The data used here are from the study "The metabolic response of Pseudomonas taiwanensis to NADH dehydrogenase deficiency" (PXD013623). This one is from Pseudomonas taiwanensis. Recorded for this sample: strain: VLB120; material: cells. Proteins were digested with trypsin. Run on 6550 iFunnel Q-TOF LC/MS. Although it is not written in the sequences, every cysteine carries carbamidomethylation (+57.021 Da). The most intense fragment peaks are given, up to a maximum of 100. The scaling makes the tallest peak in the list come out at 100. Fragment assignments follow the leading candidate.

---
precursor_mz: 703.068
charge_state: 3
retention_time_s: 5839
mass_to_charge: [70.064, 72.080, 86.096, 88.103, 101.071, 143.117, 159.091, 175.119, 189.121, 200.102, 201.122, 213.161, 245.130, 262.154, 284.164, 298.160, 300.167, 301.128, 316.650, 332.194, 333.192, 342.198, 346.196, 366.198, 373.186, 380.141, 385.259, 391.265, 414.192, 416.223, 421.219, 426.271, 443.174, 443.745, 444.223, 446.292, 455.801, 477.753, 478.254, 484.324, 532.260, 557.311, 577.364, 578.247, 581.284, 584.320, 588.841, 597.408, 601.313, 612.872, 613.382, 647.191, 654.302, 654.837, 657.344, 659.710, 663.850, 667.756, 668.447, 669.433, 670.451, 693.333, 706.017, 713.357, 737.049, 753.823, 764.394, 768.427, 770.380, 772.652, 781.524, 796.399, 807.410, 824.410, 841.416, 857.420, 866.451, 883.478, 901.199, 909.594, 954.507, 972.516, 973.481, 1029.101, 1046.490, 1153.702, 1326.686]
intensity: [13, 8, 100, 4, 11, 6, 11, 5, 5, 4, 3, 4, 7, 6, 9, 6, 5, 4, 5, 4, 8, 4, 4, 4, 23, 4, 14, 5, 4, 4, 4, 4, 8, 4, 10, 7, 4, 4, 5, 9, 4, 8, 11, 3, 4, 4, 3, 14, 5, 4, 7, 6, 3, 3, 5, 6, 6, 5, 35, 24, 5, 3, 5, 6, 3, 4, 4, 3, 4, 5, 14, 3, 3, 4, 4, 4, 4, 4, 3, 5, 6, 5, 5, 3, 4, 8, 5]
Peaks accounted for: Imm-P = 70.064, Imm-V = 72.080, Imm-L/I = 86.096, Imm-Q = 101.071, a2 = 143.117, Imm-W = 159.091, y1 = 175.119, internal-LV = 213.161, internal-PF = 245.130, internal-WN = 301.128, internal-PFQ = 373.186, y3 = 385.259, y7++ = 391.265, internal-QIAL = 426.271, internal-APFQ = 444.223, y4 = 484.324, internal-PFQIA = 557.311, y10++ = 577.364, b5 = 584.320, y5 = 597.408, y11++ = 612.872, y6 = 668.447, b7 = 770.380, y7 = 781.524, b8-NH3 = 866.451, b8 = 883.478, y8 = 909.594, b9 = 954.507, y10 = 1153.702, b12 = 1326.686
Candidate peptides:
1) GIIWNDALAPFQIALVPLR 99%
Mods: none; Formula: C101H159N25O24; Theoretical neutral mass: 2106.1990 Da; Intensity explained: 56%; Protein's organism: Pseudomonas taiwanensis; Precursor neutral mass: 2106.182 Da